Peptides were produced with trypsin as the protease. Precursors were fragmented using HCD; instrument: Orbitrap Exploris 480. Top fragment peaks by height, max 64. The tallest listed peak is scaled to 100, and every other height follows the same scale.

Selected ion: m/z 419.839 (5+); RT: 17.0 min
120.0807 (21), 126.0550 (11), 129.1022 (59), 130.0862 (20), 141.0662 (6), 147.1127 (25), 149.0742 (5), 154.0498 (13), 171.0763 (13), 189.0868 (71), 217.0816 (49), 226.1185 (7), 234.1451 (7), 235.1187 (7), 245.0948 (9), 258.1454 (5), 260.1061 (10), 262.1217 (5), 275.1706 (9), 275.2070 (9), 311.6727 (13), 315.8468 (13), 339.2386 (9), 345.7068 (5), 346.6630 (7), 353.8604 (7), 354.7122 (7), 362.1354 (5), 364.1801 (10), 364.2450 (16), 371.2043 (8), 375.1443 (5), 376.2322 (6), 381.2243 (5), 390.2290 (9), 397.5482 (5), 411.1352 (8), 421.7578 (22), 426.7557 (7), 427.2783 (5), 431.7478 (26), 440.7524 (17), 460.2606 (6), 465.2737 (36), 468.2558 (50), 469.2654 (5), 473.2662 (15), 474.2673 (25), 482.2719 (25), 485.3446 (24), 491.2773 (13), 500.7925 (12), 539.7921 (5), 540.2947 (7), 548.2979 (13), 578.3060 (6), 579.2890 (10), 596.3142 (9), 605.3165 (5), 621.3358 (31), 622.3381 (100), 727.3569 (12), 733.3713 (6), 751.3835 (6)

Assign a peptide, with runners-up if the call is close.
AARKPPSATTNASDNKPIKK
Conf.: 0.99
Alternative assignments: none close

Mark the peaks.
129.1022 = y1-H2O | 465.2737 = y8++ | 431.7478 = b9-H2O++ | 482.2719 = b10-H2O++ | 147.1127 = y1 | 485.3446 = y4 | 421.7578 = y7++ | 130.0862 = y1-NH3 | 440.7524 = b9++ | 364.2450 = y6++ | 548.2979 = b11++ | 491.2773 = b10++ | 500.7925 = y9++ | 390.2290 = b8++ | 339.2386 = KPI internal | 275.2070 = y2 | 354.7122 = b7++ | 381.2243 = b8-H2O++ | 345.7068 = b7-H2O++ | 427.2783 = b4

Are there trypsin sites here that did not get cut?
Number missed: 2, directly after R3 and K19.

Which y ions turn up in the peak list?
y1, y2, y4, y6, y7, y8 and y9.

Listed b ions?
b4, b7, b8, b9, b10 and b11.

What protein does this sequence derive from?
LOW QUALITY PROTEIN: uncharacterized protein LOC113505486 (LOC113505486, A0A7E5WT54), residues 525 to 544.